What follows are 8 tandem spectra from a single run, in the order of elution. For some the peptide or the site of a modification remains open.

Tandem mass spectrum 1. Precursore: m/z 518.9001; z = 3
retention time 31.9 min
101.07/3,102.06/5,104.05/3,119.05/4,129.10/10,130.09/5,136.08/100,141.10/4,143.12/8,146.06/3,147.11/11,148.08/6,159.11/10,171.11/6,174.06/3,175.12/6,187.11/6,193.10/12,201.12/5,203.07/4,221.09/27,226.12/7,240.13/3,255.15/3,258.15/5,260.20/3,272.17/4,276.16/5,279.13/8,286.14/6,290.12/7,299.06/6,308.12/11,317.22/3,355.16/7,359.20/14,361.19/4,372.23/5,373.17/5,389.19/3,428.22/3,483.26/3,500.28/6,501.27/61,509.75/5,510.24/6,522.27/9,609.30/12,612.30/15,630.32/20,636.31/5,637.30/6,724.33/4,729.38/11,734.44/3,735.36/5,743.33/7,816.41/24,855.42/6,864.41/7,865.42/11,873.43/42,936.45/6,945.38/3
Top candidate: LNRDEDSDSYSPR with an M+1 precursor
Match confidence: confident
Also possible: none found
Elemental formula: C62H96N20O27
Measured neutral mass: 1553.678 Da (M+1 peak)
Fragment annotation:
101.07/3 [unassigned],102.06/5 [Imm-E],104.05/3 [unassigned],119.05/4 [unassigned],129.10/10 [unassigned],130.09/5 [unassigned],136.08/100 [Imm-Y],141.10/4 [unassigned],143.12/8 [unassigned],146.06/3 [unassigned],147.11/11 [unassigned],148.08/6 [unassigned],159.11/10 [unassigned],171.11/6 [unassigned],174.06/3 [unassigned],175.12/6 [y1],187.11/6 [unassigned],193.10/12 [unassigned],201.12/5 [unassigned],203.07/4 [unassigned],221.09/27 [unassigned],226.12/7 [unassigned],240.13/3 [unassigned],255.15/3 [y2-NH3],258.15/5 [unassigned],260.20/3 [unassigned],272.17/4 [y2],276.16/5 [unassigned],279.13/8 [unassigned],286.14/6 [unassigned],290.12/7 [unassigned],299.06/6 [unassigned],308.12/11 [unassigned],317.22/3 [unassigned],355.16/7 [unassigned],359.20/14 [y3],361.19/4 [unassigned],372.23/5 [unassigned],373.17/5 [unassigned],389.19/3 [unassigned],428.22/3 [unassigned],483.26/3 [unassigned],500.28/6 [unassigned],501.27/61 [unassigned],509.75/5 [unassigned],510.24/6 [unassigned],522.27/9 [y4],609.30/12 [y5],612.30/15 [unassigned],630.32/20 [unassigned],636.31/5 [unassigned],637.30/6 [unassigned],724.33/4 [y6],729.38/11 [unassigned],734.44/3 [unassigned],735.36/5 [unassigned],743.33/7 [b6],816.41/24 [unassigned],855.42/6 [unassigned],864.41/7 [unassigned],865.42/11 [unassigned],873.43/42 [unassigned],936.45/6 [unassigned],945.38/3 [b8]

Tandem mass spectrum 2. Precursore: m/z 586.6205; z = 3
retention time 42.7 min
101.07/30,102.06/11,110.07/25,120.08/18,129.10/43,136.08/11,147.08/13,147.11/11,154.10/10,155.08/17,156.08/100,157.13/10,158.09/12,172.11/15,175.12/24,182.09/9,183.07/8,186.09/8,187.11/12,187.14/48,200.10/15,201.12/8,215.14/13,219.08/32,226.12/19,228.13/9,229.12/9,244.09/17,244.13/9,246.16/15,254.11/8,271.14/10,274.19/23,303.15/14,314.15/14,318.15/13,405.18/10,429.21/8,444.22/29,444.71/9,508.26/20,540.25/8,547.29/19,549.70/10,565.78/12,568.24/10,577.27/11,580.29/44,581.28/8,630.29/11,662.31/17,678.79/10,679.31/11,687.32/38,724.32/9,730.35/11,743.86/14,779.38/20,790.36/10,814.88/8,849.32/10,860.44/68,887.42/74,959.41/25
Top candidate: QAALNEDKPQDGSEVR with an M+1 precursor
Match confidence: confident
Also possible: none found
Elemental formula: C71H117N23O29
Measured neutral mass: 1756.840 Da (M+1 peak)
Fragment annotation:
101.07/30 [a1],102.06/11 [Imm-E],110.07/25 [unassigned],120.08/18 [unassigned],129.10/43 [unassigned],136.08/11 [unassigned],147.08/13 [unassigned],147.11/11 [unassigned],154.10/10 [unassigned],155.08/17 [unassigned],156.08/100 [unassigned],157.13/10 [unassigned],158.09/12 [y1-NH3],172.11/15 [a2],175.12/24 [y1],182.09/9 [b2-H2O],183.07/8 [b2-NH3],186.09/8 [unassigned],187.11/12 [unassigned],187.14/48 [unassigned],200.10/15 [b2],201.12/8 [internal EV-CO],215.14/13 [unassigned],219.08/32 [unassigned],226.12/19 [internal PQ],228.13/9 [internal LN],229.12/9 [internal EV],244.09/17 [internal NE],244.13/9 [unassigned],246.16/15 [unassigned],254.11/8 [b3-NH3],271.14/10 [b3],274.19/23 [y2],303.15/14 [unassigned],314.15/14 [unassigned],318.15/13 [unassigned],405.18/10 [unassigned],429.21/8 [unassigned],444.22/29 [y8²⁺],444.71/9 [unassigned],508.26/20 [y9²⁺],540.25/8 [unassigned],547.29/19 [y5],549.70/10 [unassigned],565.78/12 [y10²⁺],568.24/10 [unassigned],577.27/11 [unassigned],580.29/44 [precursor-H2O³⁺],581.28/8 [unassigned],630.29/11 [y11²⁺],662.31/17 [y6],678.79/10 [y12-NH3²⁺],679.31/11 [unassigned],687.32/38 [y12²⁺],724.32/9 [b7-H2O],730.35/11 [unassigned],743.86/14 [y13²⁺],779.38/20 [y14²⁺],790.36/10 [y7],814.88/8 [unassigned],849.32/10 [unassigned],860.44/68 [unassigned],887.42/74 [y8],959.41/25 [unassigned]

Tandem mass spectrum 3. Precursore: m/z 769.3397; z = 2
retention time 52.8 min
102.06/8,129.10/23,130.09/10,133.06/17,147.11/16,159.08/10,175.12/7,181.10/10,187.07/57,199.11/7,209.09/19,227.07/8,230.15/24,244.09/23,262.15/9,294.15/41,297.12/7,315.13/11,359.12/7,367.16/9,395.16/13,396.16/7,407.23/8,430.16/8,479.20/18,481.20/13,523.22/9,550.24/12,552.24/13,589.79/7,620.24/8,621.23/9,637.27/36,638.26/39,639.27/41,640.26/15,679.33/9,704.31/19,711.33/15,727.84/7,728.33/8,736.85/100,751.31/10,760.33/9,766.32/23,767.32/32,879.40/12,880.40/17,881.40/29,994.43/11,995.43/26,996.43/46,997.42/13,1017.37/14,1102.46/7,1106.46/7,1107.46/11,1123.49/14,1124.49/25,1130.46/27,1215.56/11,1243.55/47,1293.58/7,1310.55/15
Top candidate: DQDEEDRELIM[Oxidation]K with an M+1 precursor
Match confidence: probable
Also possible: none found
Elemental formula: C61H101N17O27S
Measured neutral mass: 1536.665 Da (M+1 peak)
Fragment annotation:
102.06/8 [Imm-E],129.10/23 [y1-H2O],130.09/10 [y1-NH3],133.06/17 [unassigned],147.11/16 [y1],159.08/10 [unassigned],175.12/7 [unassigned],181.10/10 [unassigned],187.07/57 [unassigned],199.11/7 [unassigned],209.09/19 [unassigned],227.07/8 [b2-NH3],230.15/24 [y2-CH4SO],244.09/23 [b2],262.15/9 [unassigned],294.15/41 [y2],297.12/7 [unassigned],315.13/11 [unassigned],359.12/7 [b3],367.16/9 [unassigned],395.16/13 [unassigned],396.16/7 [unassigned],407.23/8 [y3],430.16/8 [unassigned],479.20/18 [unassigned],481.20/13 [unassigned],523.22/9 [unassigned],550.24/12 [unassigned],552.24/13 [unassigned],589.79/7 [y9²⁺],620.24/8 [unassigned],621.23/9 [unassigned],637.27/36 [unassigned],638.26/39 [unassigned],639.27/41 [unassigned],640.26/15 [unassigned],679.33/9 [y11-CH4SO²⁺],704.31/19 [unassigned],711.33/15 [y11²⁺],727.84/7 [unassigned],728.33/8 [unassigned],736.85/100 [precursor-CH4SO²⁺],751.31/10 [unassigned],760.33/9 [precursor-NH3²⁺],766.32/23 [unassigned],767.32/32 [unassigned],879.40/12 [unassigned],880.40/17 [unassigned],881.40/29 [unassigned],994.43/11 [unassigned],995.43/26 [unassigned],996.43/46 [unassigned],997.42/13 [unassigned],1017.37/14 [b8],1102.46/7 [unassigned],1106.46/7 [unassigned],1107.46/11 [unassigned],1123.49/14 [unassigned],1124.49/25 [unassigned],1130.46/27 [b9],1215.56/11 [a10],1243.55/47 [b10],1293.58/7 [unassigned],1310.55/15 [unassigned]

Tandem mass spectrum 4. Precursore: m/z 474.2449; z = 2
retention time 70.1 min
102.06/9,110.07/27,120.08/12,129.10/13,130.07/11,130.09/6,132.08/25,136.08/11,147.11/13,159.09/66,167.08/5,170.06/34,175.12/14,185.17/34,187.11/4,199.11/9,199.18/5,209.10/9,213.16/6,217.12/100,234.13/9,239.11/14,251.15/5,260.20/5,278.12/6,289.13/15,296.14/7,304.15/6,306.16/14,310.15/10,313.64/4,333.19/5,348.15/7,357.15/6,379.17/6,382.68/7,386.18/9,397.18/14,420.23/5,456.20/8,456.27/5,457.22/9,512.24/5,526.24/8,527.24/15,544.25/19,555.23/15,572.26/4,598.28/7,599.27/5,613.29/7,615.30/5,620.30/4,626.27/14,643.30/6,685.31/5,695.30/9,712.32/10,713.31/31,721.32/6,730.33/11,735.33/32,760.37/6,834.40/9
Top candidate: LVDAESWK
Match confidence: probable
Also possible: none found
Elemental formula: C43H66N10O14
Measured neutral mass: 946.475 Da
Fragment annotation:
102.06/9 [Imm-E],110.07/27 [unassigned],120.08/12 [unassigned],129.10/13 [y1-H2O],130.07/11 [unassigned],130.09/6 [y1-NH3],132.08/25 [unassigned],136.08/11 [unassigned],147.11/13 [y1],159.09/66 [Imm-W],167.08/5 [unassigned],170.06/34 [unassigned],175.12/14 [unassigned],185.17/34 [a2],187.11/4 [unassigned],199.11/9 [unassigned],199.18/5 [unassigned],209.10/9 [unassigned],213.16/6 [b2],217.12/100 [unassigned],234.13/9 [unassigned],239.11/14 [unassigned],251.15/5 [unassigned],260.20/5 [unassigned],278.12/6 [unassigned],289.13/15 [unassigned],296.14/7 [unassigned],304.15/6 [unassigned],306.16/14 [unassigned],310.15/10 [unassigned],313.64/4 [unassigned],333.19/5 [y2],348.15/7 [unassigned],357.15/6 [unassigned],379.17/6 [unassigned],382.68/7 [unassigned],386.18/9 [unassigned],397.18/14 [unassigned],420.23/5 [y3],456.20/8 [unassigned],456.27/5 [unassigned],457.22/9 [unassigned],512.24/5 [unassigned],526.24/8 [unassigned],527.24/15 [unassigned],544.25/19 [unassigned],555.23/15 [unassigned],572.26/4 [unassigned],598.28/7 [unassigned],599.27/5 [unassigned],613.29/7 [unassigned],615.30/5 [b6],620.30/4 [y5],626.27/14 [unassigned],643.30/6 [unassigned],685.31/5 [unassigned],695.30/9 [unassigned],712.32/10 [unassigned],713.31/31 [unassigned],721.32/6 [unassigned],730.33/11 [unassigned],735.33/32 [y6],760.37/6 [unassigned],834.40/9 [y7]

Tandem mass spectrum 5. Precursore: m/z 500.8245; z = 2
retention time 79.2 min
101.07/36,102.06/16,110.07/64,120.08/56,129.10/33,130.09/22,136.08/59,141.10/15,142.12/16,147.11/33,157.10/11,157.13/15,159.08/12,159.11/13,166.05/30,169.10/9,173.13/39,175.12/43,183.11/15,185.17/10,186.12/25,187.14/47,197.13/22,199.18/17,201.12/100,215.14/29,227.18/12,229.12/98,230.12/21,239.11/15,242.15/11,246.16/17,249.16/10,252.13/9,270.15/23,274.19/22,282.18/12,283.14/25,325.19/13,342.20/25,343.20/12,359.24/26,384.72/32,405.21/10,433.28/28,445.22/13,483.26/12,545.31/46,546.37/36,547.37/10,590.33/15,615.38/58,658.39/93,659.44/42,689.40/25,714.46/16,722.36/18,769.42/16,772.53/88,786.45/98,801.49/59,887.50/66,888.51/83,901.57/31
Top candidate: VELLLK[Carbamidomethyl]TK
Match confidence: likely
Also possible: none found
Measured neutral mass: 999.634 Da
Fragment annotation:
101.07/36 [unassigned],102.06/16 [Imm-E],110.07/64 [unassigned],120.08/56 [unassigned],129.10/33 [y1-H2O],130.09/22 [y1-NH3],136.08/59 [unassigned],141.10/15 [unassigned],142.12/16 [unassigned],147.11/33 [y1],157.10/11 [unassigned],157.13/15 [unassigned],159.08/12 [unassigned],159.11/13 [unassigned],166.05/30 [unassigned],169.10/9 [unassigned],173.13/39 [unassigned],175.12/43 [unassigned],183.11/15 [unassigned],185.17/10 [unassigned],186.12/25 [unassigned],187.14/47 [unassigned],197.13/22 [unassigned],199.18/17 [unassigned],201.12/100 [a2],215.14/29 [unassigned],227.18/12 [unassigned],229.12/98 [b2],230.12/21 [unassigned],239.11/15 [unassigned],242.15/11 [unassigned],246.16/17 [unassigned],249.16/10 [unassigned],252.13/9 [unassigned],270.15/23 [unassigned],274.19/22 [unassigned],282.18/12 [unassigned],283.14/25 [unassigned],325.19/13 [unassigned],342.20/25 [b3],343.20/12 [unassigned],359.24/26 [unassigned],384.72/32 [unassigned],405.21/10 [unassigned],433.28/28 [y3],445.22/13 [unassigned],483.26/12 [unassigned],545.31/46 [unassigned],546.37/36 [unassigned],547.37/10 [unassigned],590.33/15 [unassigned],615.38/58 [unassigned],658.39/93 [unassigned],659.44/42 [y5],689.40/25 [unassigned],714.46/16 [unassigned],722.36/18 [unassigned],769.42/16 [unassigned],772.53/88 [y6],786.45/98 [unassigned],801.49/59 [unassigned],887.50/66 [unassigned],888.51/83 [unassigned],901.57/31 [y7]

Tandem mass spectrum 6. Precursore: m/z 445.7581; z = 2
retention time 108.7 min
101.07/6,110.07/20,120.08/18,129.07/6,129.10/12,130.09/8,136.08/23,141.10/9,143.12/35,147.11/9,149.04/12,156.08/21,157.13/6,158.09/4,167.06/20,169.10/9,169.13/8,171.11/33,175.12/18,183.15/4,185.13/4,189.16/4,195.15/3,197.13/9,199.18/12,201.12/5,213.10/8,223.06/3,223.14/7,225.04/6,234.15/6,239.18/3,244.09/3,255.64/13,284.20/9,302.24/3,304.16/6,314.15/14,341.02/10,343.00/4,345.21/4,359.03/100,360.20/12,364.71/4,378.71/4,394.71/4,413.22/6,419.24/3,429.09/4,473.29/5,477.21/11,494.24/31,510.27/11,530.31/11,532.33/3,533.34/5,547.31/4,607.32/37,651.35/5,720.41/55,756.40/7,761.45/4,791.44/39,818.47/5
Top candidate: VALIW[Trp->Kynurenin]ER
Match confidence: probable
Also possible: none found
Elemental formula: C41H67N11O11
Measured neutral mass: 889.502 Da
Fragment annotation:
101.07/6 [unassigned],110.07/20 [unassigned],120.08/18 [unassigned],129.07/6 [unassigned],129.10/12 [unassigned],130.09/8 [unassigned],136.08/23 [unassigned],141.10/9 [unassigned],143.12/35 [a2],147.11/9 [unassigned],149.04/12 [unassigned],156.08/21 [unassigned],157.13/6 [unassigned],158.09/4 [y1-NH3],167.06/20 [unassigned],169.10/9 [unassigned],169.13/8 [unassigned],171.11/33 [b2],175.12/18 [y1],183.15/4 [unassigned],185.13/4 [unassigned],189.16/4 [unassigned],195.15/3 [unassigned],197.13/9 [unassigned],199.18/12 [unassigned],201.12/5 [unassigned],213.10/8 [unassigned],223.06/3 [unassigned],223.14/7 [unassigned],225.04/6 [unassigned],234.15/6 [unassigned],239.18/3 [unassigned],244.09/3 [unassigned],255.64/13 [unassigned],284.20/9 [b3],302.24/3 [unassigned],304.16/6 [y2],314.15/14 [unassigned],341.02/10 [unassigned],343.00/4 [unassigned],345.21/4 [unassigned],359.03/100 [unassigned],360.20/12 [unassigned],364.71/4 [unassigned],378.71/4 [unassigned],394.71/4 [unassigned],413.22/6 [unassigned],419.24/3 [unassigned],429.09/4 [unassigned],473.29/5 [unassigned],477.21/11 [y3-NH3],494.24/31 [y3],510.27/11 [unassigned],530.31/11 [unassigned],532.33/3 [unassigned],533.34/5 [unassigned],547.31/4 [unassigned],607.32/37 [y4],651.35/5 [unassigned],720.41/55 [y5],756.40/7 [unassigned],761.45/4 [unassigned],791.44/39 [y6],818.47/5 [unassigned]

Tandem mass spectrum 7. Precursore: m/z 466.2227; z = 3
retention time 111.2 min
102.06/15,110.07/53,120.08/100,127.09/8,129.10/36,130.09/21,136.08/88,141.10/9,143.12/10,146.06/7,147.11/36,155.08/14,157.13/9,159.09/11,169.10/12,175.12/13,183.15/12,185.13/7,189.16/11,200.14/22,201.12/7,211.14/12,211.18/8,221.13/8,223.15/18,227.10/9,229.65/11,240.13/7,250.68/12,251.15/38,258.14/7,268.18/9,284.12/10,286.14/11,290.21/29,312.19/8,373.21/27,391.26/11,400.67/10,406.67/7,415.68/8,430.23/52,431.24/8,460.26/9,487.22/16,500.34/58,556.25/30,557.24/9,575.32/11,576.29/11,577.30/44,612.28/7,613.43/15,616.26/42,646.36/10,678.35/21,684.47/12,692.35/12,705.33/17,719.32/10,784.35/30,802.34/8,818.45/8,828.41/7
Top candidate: HLW[Trp->Kynurenin]DYTFGPEK
Match confidence: probable
Also possible: none found
Elemental formula: C66H89N15O19
Measured neutral mass: 1395.646 Da
Fragment annotation:
102.06/15 [Imm-E],110.07/53 [Imm-H],120.08/100 [Imm-F],127.09/8 [internal GP-CO],129.10/36 [y1-H2O],130.09/21 [y1-NH3],136.08/88 [Imm-Y],141.10/9 [unassigned],143.12/10 [unassigned],146.06/7 [unassigned],147.11/36 [y1],155.08/14 [internal GP],157.13/9 [unassigned],159.09/11 [Imm-W],169.10/12 [unassigned],175.12/13 [unassigned],183.15/12 [unassigned],185.13/7 [unassigned],189.16/11 [unassigned],200.14/22 [unassigned],201.12/7 [unassigned],211.14/12 [unassigned],211.18/8 [unassigned],221.13/8 [unassigned],223.15/18 [a2],227.10/9 [internal PE],229.65/11 [unassigned],240.13/7 [unassigned],250.68/12 [unassigned],251.15/38 [b2],258.14/7 [y2-H2O],268.18/9 [unassigned],284.12/10 [internal GPE],286.14/11 [unassigned],290.21/29 [unassigned],312.19/8 [unassigned],373.21/27 [y3],391.26/11 [unassigned],400.67/10 [unassigned],406.67/7 [unassigned],415.68/8 [unassigned],430.23/52 [y4],431.24/8 [unassigned],460.26/9 [unassigned],487.22/16 [unassigned],500.34/58 [unassigned],556.25/30 [b4],557.24/9 [unassigned],575.32/11 [unassigned],576.29/11 [unassigned],577.30/44 [y5],612.28/7 [unassigned],613.43/15 [unassigned],616.26/42 [unassigned],646.36/10 [unassigned],678.35/21 [y6],684.47/12 [unassigned],692.35/12 [unassigned],705.33/17 [unassigned],719.32/10 [b5],784.35/30 [unassigned],802.34/8 [unassigned],818.45/8 [unassigned],828.41/7 [unassigned]

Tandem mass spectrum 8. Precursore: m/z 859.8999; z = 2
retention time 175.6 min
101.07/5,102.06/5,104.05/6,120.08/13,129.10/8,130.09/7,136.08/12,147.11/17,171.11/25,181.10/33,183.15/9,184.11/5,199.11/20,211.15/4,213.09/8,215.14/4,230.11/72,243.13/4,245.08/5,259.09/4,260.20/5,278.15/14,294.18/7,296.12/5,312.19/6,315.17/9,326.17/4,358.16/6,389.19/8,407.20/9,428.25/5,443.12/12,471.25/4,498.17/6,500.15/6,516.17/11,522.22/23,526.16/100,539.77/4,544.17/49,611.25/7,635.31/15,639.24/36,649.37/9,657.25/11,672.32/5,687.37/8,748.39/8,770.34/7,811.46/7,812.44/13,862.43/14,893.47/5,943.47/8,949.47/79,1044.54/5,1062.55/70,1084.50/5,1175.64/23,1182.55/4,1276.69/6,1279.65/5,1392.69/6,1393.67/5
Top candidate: C[Pyro-carbamidomethyl]SDPTLLSNLLDEMK
Match confidence: likely
Also possible: none found
Measured neutral mass: 1717.785 Da
Fragment annotation:
101.07/5 [unassigned],102.06/5 [Imm-E],104.05/6 [Imm-M],120.08/13 [unassigned],129.10/8 [y1-H2O],130.09/7 [y1-NH3],136.08/12 [unassigned],147.11/17 [y1],171.11/25 [internal PT-CO],181.10/33 [internal PT-H2O],183.15/9 [unassigned],184.11/5 [unassigned],199.11/20 [internal PT],211.15/4 [unassigned],213.09/8 [internal DP],215.14/4 [internal TL],230.11/72 [unassigned],243.13/4 [unassigned],245.08/5 [internal DE],259.09/4 [unassigned],260.20/5 [unassigned],278.15/14 [y2],294.18/7 [internal PTL-H2O],296.12/5 [unassigned],312.19/6 [internal PTL],315.17/9 [internal LSN],326.17/4 [unassigned],358.16/6 [internal LDE],389.19/8 [y3-H2O],407.20/9 [y3],428.25/5 [internal LLSN],443.12/12 [b4],471.25/4 [internal LLDE],498.17/6 [unassigned],500.15/6 [unassigned],516.17/11 [a5],522.22/23 [y4],526.16/100 [b5-H2O],539.77/4 [unassigned],544.17/49 [b5],611.25/7 [unassigned],635.31/15 [y5],639.24/36 [b6-H2O],649.37/9 [unassigned],657.25/11 [b6],672.32/5 [unassigned],687.37/8 [y12²⁺],748.39/8 [y6],770.34/7 [b7],811.46/7 [unassigned],812.44/13 [unassigned],862.43/14 [y7],893.47/5 [unassigned],943.47/8 [unassigned],949.47/79 [y8],1044.54/5 [y9-H2O],1062.55/70 [y9],1084.50/5 [b10],1175.64/23 [y10],1182.55/4 [unassigned],1276.69/6 [y11],1279.65/5 [unassigned],1392.69/6 [unassigned],1393.67/5 [unassigned]

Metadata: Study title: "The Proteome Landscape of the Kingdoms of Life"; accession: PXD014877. Sample details: organism: Gallus gallus; fraction: high-pH fraction 7. Proteins were digested with trypsin. Which instrument and fragmentation? Q Exactive and HCD.